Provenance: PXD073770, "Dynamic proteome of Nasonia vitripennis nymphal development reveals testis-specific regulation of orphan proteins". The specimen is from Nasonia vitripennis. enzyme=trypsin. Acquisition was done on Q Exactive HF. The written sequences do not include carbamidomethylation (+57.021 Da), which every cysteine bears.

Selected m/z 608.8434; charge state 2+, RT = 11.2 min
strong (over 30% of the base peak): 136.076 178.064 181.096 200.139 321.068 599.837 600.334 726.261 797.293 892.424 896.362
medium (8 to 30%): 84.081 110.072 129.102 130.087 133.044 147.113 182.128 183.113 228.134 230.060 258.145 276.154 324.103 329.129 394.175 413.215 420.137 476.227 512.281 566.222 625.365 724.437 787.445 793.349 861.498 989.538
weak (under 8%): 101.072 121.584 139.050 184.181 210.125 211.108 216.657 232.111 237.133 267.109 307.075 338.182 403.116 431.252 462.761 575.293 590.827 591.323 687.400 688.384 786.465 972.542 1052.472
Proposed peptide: QVQHVIVHEK
Posterior probability: 99%
Modifications: none
Elemental formula: C54H89N17O15
Calculated mass: 1215.6724 Da
Intensity explained: 51%
Backbone bonds with an ion: 8 of 9
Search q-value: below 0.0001
From protein: Phenoloxidase-activating factor 2 (100114842, A0A7M6ULQ6)
Position in protein: 248-257
Fragment annotation:
imm K-NH3: 84.081
a1: 101.072
imm H: 110.072
y1-H2O: 129.102
y1-NH3: 130.087
y1: 147.113
a2: 200.139
b2-H2O: 210.125
b2-NH3: 211.108
b2: 228.134
internal HV: 237.133
y2-H2O: 258.145
internal HE: 267.109
y2: 276.154
b3-H2O: 338.182
y3: 413.215
y7++: 431.252
b8-NH3++: 462.761
b4-NH3: 476.227
y4: 512.281
b5-NH3: 575.293
precursor-H2O++: 599.837
precursor-NH3++: 600.334
y5: 625.365
b6-H2O: 687.400
b6-NH3: 688.384
y6: 724.437
b7-H2O: 786.465
b7-NH3: 787.445
y7: 861.498
y8-NH3: 972.542
y8: 989.538
Likely co-fragmented peptide: CCVACGDCSK [z=2] - b2 321.068, y3 394.175, b3 420.137, y5 566.222, y7 797.293, y8 896.362